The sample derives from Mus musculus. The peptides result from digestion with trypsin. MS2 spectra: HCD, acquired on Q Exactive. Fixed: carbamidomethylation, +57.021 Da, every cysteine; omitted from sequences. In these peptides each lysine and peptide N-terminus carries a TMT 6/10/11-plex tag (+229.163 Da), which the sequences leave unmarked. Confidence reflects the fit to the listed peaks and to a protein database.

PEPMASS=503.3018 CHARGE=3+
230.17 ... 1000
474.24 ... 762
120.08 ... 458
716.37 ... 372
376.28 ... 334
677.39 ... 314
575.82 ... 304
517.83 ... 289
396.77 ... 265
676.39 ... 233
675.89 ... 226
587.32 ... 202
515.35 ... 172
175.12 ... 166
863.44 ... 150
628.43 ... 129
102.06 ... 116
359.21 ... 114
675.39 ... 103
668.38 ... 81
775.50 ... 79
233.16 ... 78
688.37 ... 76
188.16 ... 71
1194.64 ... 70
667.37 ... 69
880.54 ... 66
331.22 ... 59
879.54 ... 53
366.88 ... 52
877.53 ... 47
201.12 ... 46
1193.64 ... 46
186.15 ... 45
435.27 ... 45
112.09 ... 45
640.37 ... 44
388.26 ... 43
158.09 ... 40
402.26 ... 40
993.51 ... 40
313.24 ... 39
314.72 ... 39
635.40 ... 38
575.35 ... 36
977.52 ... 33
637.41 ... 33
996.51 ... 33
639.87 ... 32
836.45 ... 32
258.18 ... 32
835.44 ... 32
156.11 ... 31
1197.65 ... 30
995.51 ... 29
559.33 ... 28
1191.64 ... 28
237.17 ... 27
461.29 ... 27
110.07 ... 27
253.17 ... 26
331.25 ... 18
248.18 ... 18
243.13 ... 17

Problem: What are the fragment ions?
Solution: 376.28 = y1, 396.77 = y4(2+), 461.29 = y5(2+), 517.83 = y6(2+), 575.35 = y7(2+), 359.21 = b1, 474.24 = b2, 587.32 = b3, 716.37 = b4, 863.44 = b5, 515.35 = y2-NH3, 258.18 = y2-NH3(2+), 628.43 = y3-NH3, 314.72 = y3-NH3(2+), 775.50 = y4-NH3, 388.26 = y4-NH3(2+), 331.22 = a1, 559.33 = a3, 688.37 = a4, 835.44 = a5, 243.13 = internal IE, 102.06 = E immonium, 112.09 = R-NH3 immonium, 120.08 = F immonium, 230.17 = tag ion, 836.45 = a5 M+1

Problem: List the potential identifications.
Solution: {"EDIEFIRK": 0.99}